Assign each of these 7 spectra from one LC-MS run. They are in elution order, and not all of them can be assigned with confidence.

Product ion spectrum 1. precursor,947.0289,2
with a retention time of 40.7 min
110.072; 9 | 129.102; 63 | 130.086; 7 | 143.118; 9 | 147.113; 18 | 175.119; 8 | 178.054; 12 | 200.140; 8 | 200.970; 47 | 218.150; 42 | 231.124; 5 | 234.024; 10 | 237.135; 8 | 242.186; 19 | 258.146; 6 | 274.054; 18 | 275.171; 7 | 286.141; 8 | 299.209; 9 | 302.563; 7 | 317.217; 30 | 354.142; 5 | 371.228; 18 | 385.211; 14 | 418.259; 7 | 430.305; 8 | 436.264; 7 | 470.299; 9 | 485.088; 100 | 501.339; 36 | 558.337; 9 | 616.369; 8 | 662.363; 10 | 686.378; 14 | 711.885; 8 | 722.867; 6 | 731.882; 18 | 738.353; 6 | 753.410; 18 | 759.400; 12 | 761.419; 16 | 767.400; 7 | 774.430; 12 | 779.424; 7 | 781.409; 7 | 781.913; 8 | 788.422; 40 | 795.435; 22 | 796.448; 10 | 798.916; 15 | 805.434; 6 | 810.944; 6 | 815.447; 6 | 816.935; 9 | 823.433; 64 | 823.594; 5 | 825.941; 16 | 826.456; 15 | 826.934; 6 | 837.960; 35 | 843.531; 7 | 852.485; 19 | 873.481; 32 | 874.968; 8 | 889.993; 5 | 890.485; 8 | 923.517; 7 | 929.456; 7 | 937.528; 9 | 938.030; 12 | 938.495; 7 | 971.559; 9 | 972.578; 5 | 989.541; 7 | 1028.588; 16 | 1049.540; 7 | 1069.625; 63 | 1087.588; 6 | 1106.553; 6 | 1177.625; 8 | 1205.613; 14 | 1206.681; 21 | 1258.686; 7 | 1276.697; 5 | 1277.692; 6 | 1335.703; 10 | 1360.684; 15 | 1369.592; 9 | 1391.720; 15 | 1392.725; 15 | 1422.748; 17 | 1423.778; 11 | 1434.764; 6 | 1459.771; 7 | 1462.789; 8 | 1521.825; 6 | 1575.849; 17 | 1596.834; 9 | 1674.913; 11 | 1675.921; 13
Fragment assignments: 147.113 [y1], 218.150 [y2], 317.217 [y3], 430.305 [y4], 501.339 [y5], 616.369 [y6], 843.531 [y8], 972.578 [y9], 1069.625 [y10], 1206.681 [y11], 1422.748 [y13], 711.885 [y13 2+], 1521.825 [y14], 761.419 [y14 2+], 825.941 [y15 2+], 889.993 [y16 2+], 242.186 [b2], 371.228 [b3], 470.299 [b4], 686.378 [b6], 823.433 [b7], 1049.540 [b9], 1177.625 [b10], 1276.697 [b11], 1391.720 [b12], 731.882 [b13 2+], 1575.849 [b14], 788.422 [b14 2+], 1674.913 [b15], 837.960 [b15 2+], 873.481 [b16 2+], 129.102 [y1-H2O], 130.086 [y1-NH3], 200.140 [y2-H2O], 299.209 [y3-H2O], 816.935 [y15-H2O 2+], 805.434 [b7-H2O], 1258.686 [b11-H2O], 722.867 [b13-H2O 2+], 779.424 [b14-H2O 2+], 795.435 [a7], 937.528 [precursor-H2O 2+], 938.030 [precursor-NH3 2+], 258.146 [internal-KE], 286.141 [internal-VDA], 354.142 [internal-SEH], 110.072 [Imm-H], 1277.692 [b11 isotope], 1392.725 [b12 isotope], 1675.921 [b15 isotope]
Proposed sequence: LKEVSEHPEKVDALVAK isolated at M+1 [confident, 99%]
Matched intensity: 59%
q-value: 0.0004
From protein: 12 kDa hemolymph protein c (Q7YWD6)

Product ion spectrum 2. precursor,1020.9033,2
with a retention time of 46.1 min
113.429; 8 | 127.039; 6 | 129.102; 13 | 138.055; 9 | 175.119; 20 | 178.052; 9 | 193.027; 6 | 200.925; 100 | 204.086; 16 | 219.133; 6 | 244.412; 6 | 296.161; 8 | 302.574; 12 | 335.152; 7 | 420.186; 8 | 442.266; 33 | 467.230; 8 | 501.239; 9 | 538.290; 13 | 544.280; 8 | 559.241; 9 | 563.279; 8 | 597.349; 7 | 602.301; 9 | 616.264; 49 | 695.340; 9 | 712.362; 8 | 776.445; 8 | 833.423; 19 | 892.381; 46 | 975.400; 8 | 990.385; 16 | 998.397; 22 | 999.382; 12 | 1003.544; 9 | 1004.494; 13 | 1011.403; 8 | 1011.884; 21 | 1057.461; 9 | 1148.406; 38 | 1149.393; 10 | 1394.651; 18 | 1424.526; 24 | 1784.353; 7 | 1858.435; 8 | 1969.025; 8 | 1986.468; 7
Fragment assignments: 175.119 [y1], 335.152 [y2], 559.241 [y4], 892.381 [y6], 1424.526 [y10], 501.239 [b4], 616.264 [b5], 1148.406 [b9], 990.385 [y7-NH3], 1011.403 [precursor-H2O 2+], 1011.884 [precursor-NH3 2+]
Proposed sequence: TRNEDC[+57.0215]C[+57.0215]PDFWSHC[+57.0215]R isolated at M+1 [fairly confident, 90%]
Matched intensity: 34%
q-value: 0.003

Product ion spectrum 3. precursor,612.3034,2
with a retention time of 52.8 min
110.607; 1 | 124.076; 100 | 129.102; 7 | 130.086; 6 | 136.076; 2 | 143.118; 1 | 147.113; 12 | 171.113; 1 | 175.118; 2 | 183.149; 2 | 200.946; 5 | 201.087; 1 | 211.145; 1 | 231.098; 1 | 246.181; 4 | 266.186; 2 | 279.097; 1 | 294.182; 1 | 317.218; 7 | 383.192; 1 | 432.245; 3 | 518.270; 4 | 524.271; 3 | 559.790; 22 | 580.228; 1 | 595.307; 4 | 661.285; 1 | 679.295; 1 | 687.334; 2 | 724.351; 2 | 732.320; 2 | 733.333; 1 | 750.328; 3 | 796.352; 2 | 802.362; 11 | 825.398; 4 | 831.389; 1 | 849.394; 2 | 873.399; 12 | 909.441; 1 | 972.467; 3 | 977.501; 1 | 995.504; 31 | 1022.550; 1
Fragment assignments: 175.118 [y1], 796.352 [y6], 909.441 [y7], 201.087 [b2], 136.076 [Imm-Y]
Proposed sequence: AEIIEAEYER isolated at M+1 [tentative, 55%] / something else [tentative, 45%]

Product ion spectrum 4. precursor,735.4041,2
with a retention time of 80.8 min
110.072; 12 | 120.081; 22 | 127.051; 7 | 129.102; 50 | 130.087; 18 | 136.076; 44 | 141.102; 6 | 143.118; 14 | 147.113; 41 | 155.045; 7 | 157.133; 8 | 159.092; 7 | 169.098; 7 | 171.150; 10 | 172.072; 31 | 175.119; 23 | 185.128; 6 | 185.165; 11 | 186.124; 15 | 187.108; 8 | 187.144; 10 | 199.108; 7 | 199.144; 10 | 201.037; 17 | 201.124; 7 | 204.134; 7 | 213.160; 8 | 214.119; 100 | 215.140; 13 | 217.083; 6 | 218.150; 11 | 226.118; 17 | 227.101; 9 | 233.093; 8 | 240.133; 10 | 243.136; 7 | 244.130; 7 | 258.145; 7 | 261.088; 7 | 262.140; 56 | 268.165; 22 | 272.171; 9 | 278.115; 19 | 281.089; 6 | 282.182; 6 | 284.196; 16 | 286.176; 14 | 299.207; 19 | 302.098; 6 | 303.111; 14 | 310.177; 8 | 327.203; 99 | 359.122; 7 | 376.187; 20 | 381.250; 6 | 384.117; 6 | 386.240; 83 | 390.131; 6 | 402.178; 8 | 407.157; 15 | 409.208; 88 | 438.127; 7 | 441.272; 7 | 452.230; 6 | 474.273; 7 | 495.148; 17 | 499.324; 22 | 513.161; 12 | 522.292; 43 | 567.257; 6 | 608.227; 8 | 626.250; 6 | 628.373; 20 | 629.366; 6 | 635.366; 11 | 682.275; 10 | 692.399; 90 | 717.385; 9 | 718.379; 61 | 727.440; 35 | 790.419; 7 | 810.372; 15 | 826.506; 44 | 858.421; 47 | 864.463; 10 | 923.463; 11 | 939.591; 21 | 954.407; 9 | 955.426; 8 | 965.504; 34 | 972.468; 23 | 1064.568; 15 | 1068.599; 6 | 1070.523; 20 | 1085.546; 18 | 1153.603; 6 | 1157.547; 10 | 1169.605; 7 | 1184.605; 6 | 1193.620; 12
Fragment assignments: 147.113 [y1], 218.150 [y2], 386.240 [y4], 499.324 [y5], 628.373 [y6], 727.440 [y7], 826.506 [y8], 939.591 [y9], 172.072 [b2], 129.102 [y1-H2O], 130.087 [y1-NH3], 201.124 [y2-NH3], 155.045 [b2-NH3], 384.117 [b5-NH3], 513.161 [b6-NH3]
Proposed sequence: GNGN[+0.9840]GEIVVELPAAK isolated at M+1 [tentative, 60%] / GNGNGEIVVELPAAK isolated at M+2 [doubtful, 25%] / something else [doubtful, 15%]
From protein: Apolipophorin (GEV33_014302, A0A8J6LD42)

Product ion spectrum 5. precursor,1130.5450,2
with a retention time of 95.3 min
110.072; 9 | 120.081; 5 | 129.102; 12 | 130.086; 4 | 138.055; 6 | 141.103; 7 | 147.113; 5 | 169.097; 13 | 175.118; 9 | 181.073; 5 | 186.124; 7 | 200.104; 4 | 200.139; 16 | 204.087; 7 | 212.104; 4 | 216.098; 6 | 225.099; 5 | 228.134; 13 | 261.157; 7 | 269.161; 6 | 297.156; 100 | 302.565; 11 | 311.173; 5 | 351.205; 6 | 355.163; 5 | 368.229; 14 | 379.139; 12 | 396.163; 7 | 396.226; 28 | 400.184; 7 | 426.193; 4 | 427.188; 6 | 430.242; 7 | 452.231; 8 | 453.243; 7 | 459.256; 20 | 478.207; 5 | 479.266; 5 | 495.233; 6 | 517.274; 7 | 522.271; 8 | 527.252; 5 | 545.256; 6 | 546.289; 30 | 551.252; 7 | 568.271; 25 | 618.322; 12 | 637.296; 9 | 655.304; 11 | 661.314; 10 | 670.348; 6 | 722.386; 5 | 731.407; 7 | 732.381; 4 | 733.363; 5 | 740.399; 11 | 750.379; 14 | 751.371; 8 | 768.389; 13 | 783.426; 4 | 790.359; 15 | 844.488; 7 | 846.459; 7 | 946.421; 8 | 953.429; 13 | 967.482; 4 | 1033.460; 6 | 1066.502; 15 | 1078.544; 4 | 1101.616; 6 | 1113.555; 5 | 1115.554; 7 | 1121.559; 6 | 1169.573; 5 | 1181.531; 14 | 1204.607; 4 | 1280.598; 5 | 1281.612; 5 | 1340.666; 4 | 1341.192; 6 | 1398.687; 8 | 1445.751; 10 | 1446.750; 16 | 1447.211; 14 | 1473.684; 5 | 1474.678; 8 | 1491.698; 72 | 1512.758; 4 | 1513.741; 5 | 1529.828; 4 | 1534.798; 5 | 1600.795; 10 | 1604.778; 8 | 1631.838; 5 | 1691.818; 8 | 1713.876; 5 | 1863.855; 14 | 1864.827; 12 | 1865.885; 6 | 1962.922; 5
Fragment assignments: 147.113 [y1], 261.157 [y2], 459.256 [y4], 546.289 [y5], 661.314 [y6], 790.359 [y7], 953.429 [y8], 1066.502 [y9], 1181.531 [y10], 1280.598 [y11], 1491.698 [y13], 1604.778 [y14], 1691.818 [y15], 1863.855 [y17], 1962.922 [y18], 169.097 [b2], 297.156 [b3], 396.226 [b4], 453.243 [b5], 568.271 [b6], 655.304 [b7], 768.389 [b8], 1078.544 [b11], 129.102 [y1-H2O], 130.086 [y1-NH3], 1473.684 [y13-H2O], 1474.678 [y13-NH3], 551.252 [b6-NH3], 637.296 [b7-H2O], 750.379 [b8-H2O], 751.371 [b8-NH3], 141.103 [a2], 269.161 [a3], 368.229 [a4], 200.104 [internal-AQ], 200.139 [internal-QV-CO], 212.104 [internal-PN], 216.098 [internal-TN], 228.134 [internal-QV], 311.173 [internal-PNV], 400.184 [internal-QVGD], 1281.612 [y11 isotope]
Proposed sequence: PAQVGDSLPNVDLYEDSPTNK isolated at M+1 [confident, 99%]
Matched intensity: 60%
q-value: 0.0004
From protein: Peroxiredoxin-5 (GEV33_002862, A0A8J6HSB9)

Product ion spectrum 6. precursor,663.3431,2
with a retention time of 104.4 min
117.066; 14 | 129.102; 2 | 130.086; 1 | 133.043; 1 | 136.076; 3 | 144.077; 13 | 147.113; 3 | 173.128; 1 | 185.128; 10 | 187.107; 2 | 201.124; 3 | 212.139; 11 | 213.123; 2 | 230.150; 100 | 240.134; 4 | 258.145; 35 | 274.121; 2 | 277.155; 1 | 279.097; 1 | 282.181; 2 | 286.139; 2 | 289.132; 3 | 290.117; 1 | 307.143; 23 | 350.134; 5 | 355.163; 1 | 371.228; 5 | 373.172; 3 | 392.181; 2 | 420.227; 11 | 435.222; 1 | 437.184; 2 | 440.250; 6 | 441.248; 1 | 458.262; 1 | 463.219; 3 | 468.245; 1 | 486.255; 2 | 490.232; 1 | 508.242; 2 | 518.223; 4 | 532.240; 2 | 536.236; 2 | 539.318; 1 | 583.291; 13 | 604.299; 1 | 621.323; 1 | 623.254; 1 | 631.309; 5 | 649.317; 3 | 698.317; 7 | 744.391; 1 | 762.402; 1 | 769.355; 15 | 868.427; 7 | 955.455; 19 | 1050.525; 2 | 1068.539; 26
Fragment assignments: 147.113 [y1], 307.143 [y2], 420.227 [y3], 583.291 [y4], 698.317 [y5], 769.355 [y6], 868.427 [y7], 955.455 [y8], 1068.539 [y9], 258.145 [b2], 371.228 [b3], 458.262 [b4], 129.102 [y1-H2O], 130.086 [y1-NH3], 289.132 [y2-H2O], 290.117 [y2-NH3], 1050.525 [y9-H2O], 240.134 [b2-H2O], 440.250 [b4-H2O], 539.318 [b5-H2O], 117.066 [a1], 230.150 [a2], 173.128 [internal-LS-CO], 187.107 [internal-SV], 201.124 [internal-LS], 274.121 [internal-LC[+57.0215]], 277.155 [internal-YL], 279.097 [internal-DY], 286.139 [internal-VAD], 350.134 [internal-ADY], 373.172 [internal-SVAD], 392.181 [internal-DYL], 437.184 [internal-YLC[+57.0215]], 463.219 [internal-ADYL], 133.043 [Imm-C(cam)], 136.076 [Imm-Y]
Proposed sequence: [+57.0215]-SILSVADYLC[+57.0215]K [leaning, 70%] / something else [doubtful, 30%]

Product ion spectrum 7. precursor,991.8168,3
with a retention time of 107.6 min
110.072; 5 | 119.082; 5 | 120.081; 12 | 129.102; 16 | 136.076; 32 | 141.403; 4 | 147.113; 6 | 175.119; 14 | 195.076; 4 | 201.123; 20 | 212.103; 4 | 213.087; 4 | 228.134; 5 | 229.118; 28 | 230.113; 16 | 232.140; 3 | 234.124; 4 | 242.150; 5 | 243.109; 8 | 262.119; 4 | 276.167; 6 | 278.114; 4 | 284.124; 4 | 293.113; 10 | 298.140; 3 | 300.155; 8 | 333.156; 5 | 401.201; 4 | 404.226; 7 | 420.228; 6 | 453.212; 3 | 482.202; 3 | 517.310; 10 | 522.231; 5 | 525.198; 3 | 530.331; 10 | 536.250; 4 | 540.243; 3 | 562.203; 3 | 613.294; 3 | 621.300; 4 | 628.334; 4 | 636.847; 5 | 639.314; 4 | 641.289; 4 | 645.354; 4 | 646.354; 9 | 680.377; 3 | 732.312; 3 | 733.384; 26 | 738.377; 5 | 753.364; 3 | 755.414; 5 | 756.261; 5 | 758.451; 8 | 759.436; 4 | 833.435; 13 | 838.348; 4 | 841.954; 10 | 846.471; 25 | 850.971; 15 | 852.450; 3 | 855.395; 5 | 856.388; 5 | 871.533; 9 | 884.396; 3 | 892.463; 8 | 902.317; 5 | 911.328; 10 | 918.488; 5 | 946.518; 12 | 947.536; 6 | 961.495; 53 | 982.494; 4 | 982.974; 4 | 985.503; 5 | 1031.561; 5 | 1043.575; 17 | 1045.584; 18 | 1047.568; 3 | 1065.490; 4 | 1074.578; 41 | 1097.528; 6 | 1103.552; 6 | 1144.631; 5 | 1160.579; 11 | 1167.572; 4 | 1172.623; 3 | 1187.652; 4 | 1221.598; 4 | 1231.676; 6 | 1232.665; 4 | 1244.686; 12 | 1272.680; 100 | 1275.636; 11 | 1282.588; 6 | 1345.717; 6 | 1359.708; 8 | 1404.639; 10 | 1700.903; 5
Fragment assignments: 175.119 [y1], 276.167 [y2], 404.226 [y3], 517.310 [y4], 646.354 [y5], 733.384 [y6], 846.471 [y7], 961.495 [y8], 1074.578 [y9], 1187.652 [y10], 1244.686 [y11], 1359.708 [y12], 1097.528 [y19 2+], 1221.598 [y21 2+], 229.118 [b2], 300.155 [b3], 401.201 [b4], 1167.572 [b10], 1282.588 [b11], 628.334 [y5-H2O], 201.123 [a2], 120.081 [Imm-F]
Proposed sequence: VEATETFNKFDSN[+0.9840]QDGLIDLSELQTR isolated at M+2 [leaning, 65%] / VEATETFNKFDSNQ[+0.9840]DGLIDLSELQTR isolated at M+2 [doubtful, 15%] / VEATETFNKFDSNQDGLIDLSELQTR isolated at M+3 [doubtful, 5%]
From protein: small monomeric GTPase (GEV33_004300, A0A8J6HPP0)

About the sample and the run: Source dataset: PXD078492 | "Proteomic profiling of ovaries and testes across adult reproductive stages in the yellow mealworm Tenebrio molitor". Biological source: Tenebrio molitor. The study profiles the proteomes of adult yellow mealworm gonads to follow reproductive ageing. Ovaries and testes were taken from one eclosion cohort at 1, 20 and 50 days after eclosion: newly emerged adults, peak oviposition and post-peak. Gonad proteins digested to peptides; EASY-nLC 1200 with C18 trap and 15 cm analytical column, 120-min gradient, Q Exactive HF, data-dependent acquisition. Proteins were subjected to digestion with trypsin. Fragmentation was carried out by HCD, with Q Exactive HF as the instrument.